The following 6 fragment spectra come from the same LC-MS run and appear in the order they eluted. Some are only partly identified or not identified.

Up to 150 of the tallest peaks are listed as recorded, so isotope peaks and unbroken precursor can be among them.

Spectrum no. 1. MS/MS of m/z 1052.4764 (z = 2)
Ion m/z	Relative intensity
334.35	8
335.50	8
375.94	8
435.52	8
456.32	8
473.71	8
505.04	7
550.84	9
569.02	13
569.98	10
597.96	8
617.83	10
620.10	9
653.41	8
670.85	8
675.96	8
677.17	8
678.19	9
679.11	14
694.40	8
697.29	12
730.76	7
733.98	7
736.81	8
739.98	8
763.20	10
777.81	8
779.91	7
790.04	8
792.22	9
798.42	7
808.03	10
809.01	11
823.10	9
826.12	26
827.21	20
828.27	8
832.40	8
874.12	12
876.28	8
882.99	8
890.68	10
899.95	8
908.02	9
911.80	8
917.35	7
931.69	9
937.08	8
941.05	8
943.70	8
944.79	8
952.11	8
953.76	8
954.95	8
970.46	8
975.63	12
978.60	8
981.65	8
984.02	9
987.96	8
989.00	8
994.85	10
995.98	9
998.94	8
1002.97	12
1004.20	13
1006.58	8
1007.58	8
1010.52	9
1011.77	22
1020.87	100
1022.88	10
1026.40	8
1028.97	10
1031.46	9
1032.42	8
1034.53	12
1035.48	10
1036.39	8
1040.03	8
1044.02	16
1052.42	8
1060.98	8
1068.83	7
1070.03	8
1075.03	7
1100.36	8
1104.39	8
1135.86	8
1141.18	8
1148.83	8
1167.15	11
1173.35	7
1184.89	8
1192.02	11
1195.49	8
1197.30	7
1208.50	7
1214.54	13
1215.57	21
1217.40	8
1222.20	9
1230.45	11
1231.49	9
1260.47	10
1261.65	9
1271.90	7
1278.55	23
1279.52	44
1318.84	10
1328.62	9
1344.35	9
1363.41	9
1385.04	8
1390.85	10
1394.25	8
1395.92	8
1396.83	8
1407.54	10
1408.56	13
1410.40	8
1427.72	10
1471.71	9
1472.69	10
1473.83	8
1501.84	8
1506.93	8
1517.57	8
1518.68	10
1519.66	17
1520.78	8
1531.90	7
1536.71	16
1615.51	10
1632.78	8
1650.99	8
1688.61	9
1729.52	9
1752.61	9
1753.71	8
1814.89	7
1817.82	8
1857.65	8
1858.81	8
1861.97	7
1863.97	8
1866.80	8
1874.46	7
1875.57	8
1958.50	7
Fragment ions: y4 = 678.19 | y7 +C(+57.02)PV = 1034.53 | y9 +PM(+15.99) = 1278.55 | y10 +E = 1407.54 | y15^2 = 984.02 | b5 = 569.02 | b6 +Q = 697.29 | b7 +E = 826.12 | b10 +PM(+15.99)C(+57.02) = 1230.45 | b6-H2O = 679.11 | b12-H2O = 1408.56 | a7 = 798.42 | y7 iso1 = 1035.48 | b10 iso1 = 1231.49
Likeliest peptide: HSQTDQEPM(+15.99)C(+57.02)PVGMNK(+229.16)
Match confidence: 55%
Runners-up: HSQTDQEP(+15.99)MC(+57.02)PVGMNK(+229.16) (30%); HSQTDQEPMC(+57.02)P(+15.99)VGMNK(+229.16) (10%)
Species: Homo sapiens

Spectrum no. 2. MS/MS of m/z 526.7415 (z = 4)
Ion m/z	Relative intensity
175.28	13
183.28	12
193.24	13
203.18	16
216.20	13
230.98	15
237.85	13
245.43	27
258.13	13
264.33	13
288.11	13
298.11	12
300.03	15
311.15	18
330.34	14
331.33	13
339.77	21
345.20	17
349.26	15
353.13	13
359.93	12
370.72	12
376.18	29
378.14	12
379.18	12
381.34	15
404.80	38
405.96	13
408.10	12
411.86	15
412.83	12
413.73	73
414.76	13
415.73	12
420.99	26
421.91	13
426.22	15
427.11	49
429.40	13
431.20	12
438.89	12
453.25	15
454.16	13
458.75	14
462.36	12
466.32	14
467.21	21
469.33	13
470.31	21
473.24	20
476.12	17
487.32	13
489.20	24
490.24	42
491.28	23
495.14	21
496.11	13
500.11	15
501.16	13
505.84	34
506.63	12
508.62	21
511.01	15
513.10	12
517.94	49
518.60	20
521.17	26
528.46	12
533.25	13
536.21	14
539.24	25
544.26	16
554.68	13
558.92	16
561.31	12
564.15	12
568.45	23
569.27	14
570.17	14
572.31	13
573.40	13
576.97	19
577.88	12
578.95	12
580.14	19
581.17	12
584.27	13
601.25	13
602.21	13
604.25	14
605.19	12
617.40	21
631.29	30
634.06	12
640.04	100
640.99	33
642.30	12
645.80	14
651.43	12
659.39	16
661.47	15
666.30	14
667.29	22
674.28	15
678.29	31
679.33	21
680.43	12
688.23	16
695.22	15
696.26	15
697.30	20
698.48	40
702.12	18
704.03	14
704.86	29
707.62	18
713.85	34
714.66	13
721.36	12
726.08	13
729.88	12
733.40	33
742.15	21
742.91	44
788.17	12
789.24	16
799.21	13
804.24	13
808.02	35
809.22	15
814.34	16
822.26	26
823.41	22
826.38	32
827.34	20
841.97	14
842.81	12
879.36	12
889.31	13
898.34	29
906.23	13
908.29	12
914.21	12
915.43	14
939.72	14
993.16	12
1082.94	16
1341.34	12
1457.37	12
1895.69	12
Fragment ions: y1 +K(+229.16) = 376.18 | y2 +N = 490.24 | y4 +GM = 678.29 | y7^2 +C(+57.02)PV = 517.94 | y9^2 +PM(+15.99) = 640.04 | b3 +HSQ = 353.13 | b6 +TDQ = 697.30 | b6^2 = 349.26 | b7^2 +E = 413.73 | b8^2 +P = 462.36 | b12^2 = 713.85 | b13^2 +G = 742.15 | b14^2 +M = 808.02 | y2-NH3 = 473.24 | b13-H2O^2 = 733.40 | b7 or y12^2 = 826.38
Likeliest peptide: HSQTDQEPM(+15.99)C(+57.02)PVGMNK(+229.16)
Match confidence: 50%
Runners-up: HSQTDQEP(+15.99)MC(+57.02)PVGMNK(+229.16) (45%)
Species: Homo sapiens

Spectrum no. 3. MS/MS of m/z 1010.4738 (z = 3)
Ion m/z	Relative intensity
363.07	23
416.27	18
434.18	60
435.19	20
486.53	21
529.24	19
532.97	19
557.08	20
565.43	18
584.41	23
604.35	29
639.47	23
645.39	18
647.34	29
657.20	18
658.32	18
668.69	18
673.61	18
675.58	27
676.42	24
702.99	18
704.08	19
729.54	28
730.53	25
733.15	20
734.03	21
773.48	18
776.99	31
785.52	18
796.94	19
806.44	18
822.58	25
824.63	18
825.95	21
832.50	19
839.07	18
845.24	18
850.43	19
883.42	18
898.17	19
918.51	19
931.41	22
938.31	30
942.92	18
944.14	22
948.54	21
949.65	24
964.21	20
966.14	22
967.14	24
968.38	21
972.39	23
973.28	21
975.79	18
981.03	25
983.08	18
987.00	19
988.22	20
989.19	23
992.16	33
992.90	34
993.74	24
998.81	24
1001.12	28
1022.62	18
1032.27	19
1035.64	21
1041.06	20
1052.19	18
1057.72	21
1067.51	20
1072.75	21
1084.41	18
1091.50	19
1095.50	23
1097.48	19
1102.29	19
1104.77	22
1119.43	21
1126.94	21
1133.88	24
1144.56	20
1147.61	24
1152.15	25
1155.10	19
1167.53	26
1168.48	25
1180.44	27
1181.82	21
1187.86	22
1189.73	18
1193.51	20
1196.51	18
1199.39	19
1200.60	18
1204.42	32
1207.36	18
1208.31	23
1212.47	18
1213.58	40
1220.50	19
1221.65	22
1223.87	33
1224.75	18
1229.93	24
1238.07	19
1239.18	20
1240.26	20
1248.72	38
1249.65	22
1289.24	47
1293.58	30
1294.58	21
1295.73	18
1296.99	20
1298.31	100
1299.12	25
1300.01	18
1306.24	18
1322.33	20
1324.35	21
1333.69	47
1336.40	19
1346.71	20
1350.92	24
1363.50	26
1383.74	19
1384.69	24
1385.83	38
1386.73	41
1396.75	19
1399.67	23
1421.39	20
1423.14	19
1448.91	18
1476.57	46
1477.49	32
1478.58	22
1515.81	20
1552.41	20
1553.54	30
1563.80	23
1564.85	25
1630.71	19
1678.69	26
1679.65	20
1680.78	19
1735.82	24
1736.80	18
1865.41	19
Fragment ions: y3 +TSR = 363.07 | y4 +A = 434.18 | y6 +AV = 604.35 | y8 +M(+15.99)V = 850.43 | y10 +GC(+57.02) = 1067.51 | y11 +E = 1196.51 | y12 +P = 1293.58 | y15^2 +SN(+0.98)G = 776.99 | b11 = 1147.61 | b13 +DT = 1363.50 | b14 +L = 1476.57 | b15 +S = 1563.80 | b16 +N(+0.98) = 1678.69 | b17 +G = 1735.82 | b24^2 = 1248.72 | b25^2 +V = 1298.31 | b26^2 +A = 1333.69 | b25-H2O^2 = 1289.24 | y4 iso1 = 435.19 | y12 iso1 = 1294.58 | b14 iso1 = 1477.49 | b15 iso1 = 1564.85 | b16 iso1 = 1679.65 | b17 iso1 = 1736.80
Likeliest peptide: (+229.16)-GAGAASSTDSLDTLSN(+0.98)GPEGC(+57.02)M(+15.99)VAVATSR selected as M+1
Match confidence: 90%
Modifications: a TMT 6/10/11-plex tag on the N-terminus, deamidation on N16, carbamidomethylation on C21 and oxidation on M22; Molecular formula: C118[13C]4H203N34[15N]O50S2; Species: Homo sapiens

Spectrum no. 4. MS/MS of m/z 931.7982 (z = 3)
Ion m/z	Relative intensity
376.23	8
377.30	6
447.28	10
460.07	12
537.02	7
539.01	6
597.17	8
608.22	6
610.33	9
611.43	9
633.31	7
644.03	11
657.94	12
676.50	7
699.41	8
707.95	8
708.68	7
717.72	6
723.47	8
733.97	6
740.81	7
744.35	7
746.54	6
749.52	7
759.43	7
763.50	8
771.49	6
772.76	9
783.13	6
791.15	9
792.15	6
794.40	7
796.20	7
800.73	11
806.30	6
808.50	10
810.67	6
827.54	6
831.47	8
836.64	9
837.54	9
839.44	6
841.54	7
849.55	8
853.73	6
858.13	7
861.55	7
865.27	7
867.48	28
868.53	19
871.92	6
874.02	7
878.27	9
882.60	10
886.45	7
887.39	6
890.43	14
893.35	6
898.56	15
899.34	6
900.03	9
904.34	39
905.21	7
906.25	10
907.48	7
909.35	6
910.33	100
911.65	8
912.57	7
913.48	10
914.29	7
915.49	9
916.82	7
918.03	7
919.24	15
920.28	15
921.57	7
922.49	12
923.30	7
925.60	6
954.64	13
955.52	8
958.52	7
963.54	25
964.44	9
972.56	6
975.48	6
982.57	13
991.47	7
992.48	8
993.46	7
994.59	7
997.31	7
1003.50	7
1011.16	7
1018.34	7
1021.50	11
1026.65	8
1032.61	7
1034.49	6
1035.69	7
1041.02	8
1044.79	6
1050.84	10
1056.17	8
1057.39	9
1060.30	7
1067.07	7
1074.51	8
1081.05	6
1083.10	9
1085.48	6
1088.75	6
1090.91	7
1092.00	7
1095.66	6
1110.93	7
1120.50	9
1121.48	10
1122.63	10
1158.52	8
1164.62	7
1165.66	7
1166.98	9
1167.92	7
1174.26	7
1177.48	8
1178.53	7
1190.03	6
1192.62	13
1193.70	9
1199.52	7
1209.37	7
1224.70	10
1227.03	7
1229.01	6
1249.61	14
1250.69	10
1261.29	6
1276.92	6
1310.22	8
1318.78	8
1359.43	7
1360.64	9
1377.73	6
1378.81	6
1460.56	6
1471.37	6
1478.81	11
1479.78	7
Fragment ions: y1 +K(+229.16) = 376.23 | y2 +A = 447.28 | y3 +Y = 610.33 | y4 +L = 723.47 | y6 +GS = 867.48 | y7 +D = 982.57 | y8 +L = 1095.66 | y9 +P = 1192.62 | y10 +G = 1249.61 | y11 +Q = 1377.73 | y12 +T = 1478.81 | y13^2 +H = 808.50 | y20^2 = 1166.98 | y21^2 +D = 1224.70 | b2 +(+229.16)-DD = 460.07 | b6 = 922.49 | b7 +V = 1021.50 | b8 +V = 1120.50 | b9 +G = 1177.48 | b10^2 +H = 657.94 | b13^2 +TQG = 800.73 | b15^2 +PL = 906.25 | b16^2 +D = 963.54 | b6-H2O = 904.34 | b16-H2O^2 = 954.64 | b18-H2O^2 = 1026.65 | b19-H2O^2 = 1083.10 | y6 iso1 = 868.53 | b6-H2O iso1 = 905.21 | b6 iso1 = 923.30 | b9 iso1 = 1178.53 | y9 iso1 = 1193.70 | y10 iso1 = 1250.69 | y11 iso1 = 1378.81 | y12 iso1 = 1479.78
Likeliest peptide: (+229.16)-DDGM(+15.99)EEVVGHTQGPLDGSLYAK(+229.16) selected as M+1
Match confidence: 99%
Modifications: a TMT 6/10/11-plex tag on the N-terminus, oxidation on M4 and a TMT 6/10/11-plex tag on K22; Molecular formula: C114[13C]8H192N28[15N]2O42S; Species: Homo sapiens

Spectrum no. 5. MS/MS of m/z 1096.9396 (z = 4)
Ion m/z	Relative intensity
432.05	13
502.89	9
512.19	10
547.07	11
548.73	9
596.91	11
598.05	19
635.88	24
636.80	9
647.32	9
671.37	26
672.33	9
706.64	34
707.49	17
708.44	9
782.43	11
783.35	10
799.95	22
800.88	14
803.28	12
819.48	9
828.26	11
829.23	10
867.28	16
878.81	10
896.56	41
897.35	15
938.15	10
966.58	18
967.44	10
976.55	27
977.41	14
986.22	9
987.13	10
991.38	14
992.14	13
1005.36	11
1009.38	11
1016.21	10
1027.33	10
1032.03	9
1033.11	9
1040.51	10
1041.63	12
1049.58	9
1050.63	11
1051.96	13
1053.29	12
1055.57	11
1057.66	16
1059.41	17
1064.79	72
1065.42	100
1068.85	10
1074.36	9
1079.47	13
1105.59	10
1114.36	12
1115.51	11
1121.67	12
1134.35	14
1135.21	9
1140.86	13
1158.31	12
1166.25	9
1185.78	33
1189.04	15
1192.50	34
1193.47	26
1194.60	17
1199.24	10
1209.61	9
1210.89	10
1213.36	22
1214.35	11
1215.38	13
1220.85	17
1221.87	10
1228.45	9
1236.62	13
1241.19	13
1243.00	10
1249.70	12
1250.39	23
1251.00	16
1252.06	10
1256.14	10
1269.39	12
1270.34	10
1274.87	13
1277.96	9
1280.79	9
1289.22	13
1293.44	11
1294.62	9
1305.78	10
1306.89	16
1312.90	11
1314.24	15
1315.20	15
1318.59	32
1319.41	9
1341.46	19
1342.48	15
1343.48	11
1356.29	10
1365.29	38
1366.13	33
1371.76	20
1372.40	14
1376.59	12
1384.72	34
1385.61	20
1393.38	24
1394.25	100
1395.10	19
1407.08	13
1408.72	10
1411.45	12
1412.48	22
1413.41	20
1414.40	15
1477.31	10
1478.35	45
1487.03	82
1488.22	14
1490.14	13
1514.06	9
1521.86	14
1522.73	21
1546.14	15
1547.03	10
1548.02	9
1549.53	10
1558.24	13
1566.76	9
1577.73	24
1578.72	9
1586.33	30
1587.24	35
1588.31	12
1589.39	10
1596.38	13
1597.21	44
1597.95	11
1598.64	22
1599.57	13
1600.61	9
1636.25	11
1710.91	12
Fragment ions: y6 = 803.28 | y7 +Y = 966.58 | y9 +PE = 1192.50 | y10 +T = 1293.44 | y11 +N(+0.98) = 1408.72 | y18^2 = 1185.78 | y21^2 +TEE = 1365.29 | y22^2 +G = 1394.25 | y23^2 +W = 1487.03 | y24^2 +A = 1522.73 | y25^2 +A = 1558.24 | y26^2 +G = 1586.33 | y27^2 +V = 1636.25 | b5 = 867.28 | b6 +C(+57.02) = 1027.33 | b7 +S = 1114.36 | b8 +V = 1213.36 | b10 +GA = 1341.46 | b11 +A = 1412.48 | b12 +W = 1598.64 | b25^2 = 1597.21 | y7 iso1 = 967.44 | y9 iso1 = 1193.47 | b8 iso1 = 1214.35 | y10 iso1 = 1294.62 | b10 iso1 = 1342.48 | b11 iso1 = 1413.41 | b12 iso1 = 1599.57
Likeliest peptide: (+229.16)-MDAC(+57.02)C(+57.02)C(+57.02)SVGAAWGTEEC(+57.02)EEC(+57.02)PMRN(+0.98)TPEYEELC(+57.02)PR
Match confidence: 55%

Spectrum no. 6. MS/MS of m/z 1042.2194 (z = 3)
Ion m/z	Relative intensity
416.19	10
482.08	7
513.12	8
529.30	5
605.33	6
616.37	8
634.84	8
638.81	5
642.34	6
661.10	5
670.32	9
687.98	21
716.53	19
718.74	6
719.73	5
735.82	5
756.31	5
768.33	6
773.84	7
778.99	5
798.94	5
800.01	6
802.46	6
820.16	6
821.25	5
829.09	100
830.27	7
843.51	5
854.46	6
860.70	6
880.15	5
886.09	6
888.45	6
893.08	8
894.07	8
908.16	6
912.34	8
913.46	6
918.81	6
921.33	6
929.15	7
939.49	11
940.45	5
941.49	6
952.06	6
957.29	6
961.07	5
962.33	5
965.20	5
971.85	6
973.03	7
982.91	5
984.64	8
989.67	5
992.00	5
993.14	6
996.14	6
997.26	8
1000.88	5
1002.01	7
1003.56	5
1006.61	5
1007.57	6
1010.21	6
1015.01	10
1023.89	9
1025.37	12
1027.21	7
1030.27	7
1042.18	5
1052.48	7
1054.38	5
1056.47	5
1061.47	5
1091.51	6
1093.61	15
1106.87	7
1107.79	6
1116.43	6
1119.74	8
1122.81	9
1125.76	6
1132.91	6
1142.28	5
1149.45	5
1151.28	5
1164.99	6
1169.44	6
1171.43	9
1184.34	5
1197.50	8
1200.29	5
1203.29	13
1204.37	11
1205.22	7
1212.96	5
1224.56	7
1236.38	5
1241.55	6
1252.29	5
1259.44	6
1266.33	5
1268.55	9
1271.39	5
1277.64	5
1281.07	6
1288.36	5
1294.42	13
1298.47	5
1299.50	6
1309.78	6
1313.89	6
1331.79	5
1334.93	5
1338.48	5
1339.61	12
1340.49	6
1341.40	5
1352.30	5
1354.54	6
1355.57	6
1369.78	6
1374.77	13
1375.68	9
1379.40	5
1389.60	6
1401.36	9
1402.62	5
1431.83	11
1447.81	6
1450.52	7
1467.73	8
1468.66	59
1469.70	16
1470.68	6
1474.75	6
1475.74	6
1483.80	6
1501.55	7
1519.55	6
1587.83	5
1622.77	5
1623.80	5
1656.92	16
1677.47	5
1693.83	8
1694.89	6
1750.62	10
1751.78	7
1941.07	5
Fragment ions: y3 +LQR = 416.19 | y4 +L = 529.30 | y5 +L = 642.34 | y8 +PEA = 939.49 | y11 +PQL = 1277.64 | y12 +P = 1374.77 | y12^2 = 687.98 | y13 +G = 1431.83 | y13^2 = 716.53 | y16 +PGA = 1656.92 | y16^2 = 829.09 | y23^2 = 1171.43 | b6 = 912.34 | b7 +L = 1025.37 | b10 +N(+0.98)GA = 1268.55 | b11 +A = 1339.61 | b11^2 = 670.32 | b12 +E = 1468.66 | b14 +PG = 1622.77 | b15 +A = 1693.83 | b20^2 = 1093.61 | b6 iso1 = 913.46 | y8 iso1 = 940.45 | b11 iso1 = 1340.49 | y12 iso1 = 1375.68 | b12 iso1 = 1469.70 | b14 iso1 = 1623.80 | b15 iso1 = 1694.89
Likeliest peptide: (+229.16)-EQEPAQLN(+0.98)GAAEPGAGPPQLPEALLLQR
Match confidence: 95%
Modifications: a TMT 6/10/11-plex tag on the N-terminus and deamidation on N8; Molecular formula: C134[13C]4H223N36[15N]O45; Species: Homo sapiens

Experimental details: This one is from Homo sapiens. Digestion protease: trypsin. Acquisition: CID on Orbitrap Fusion. Fragment tolerance: 0.5 m/z.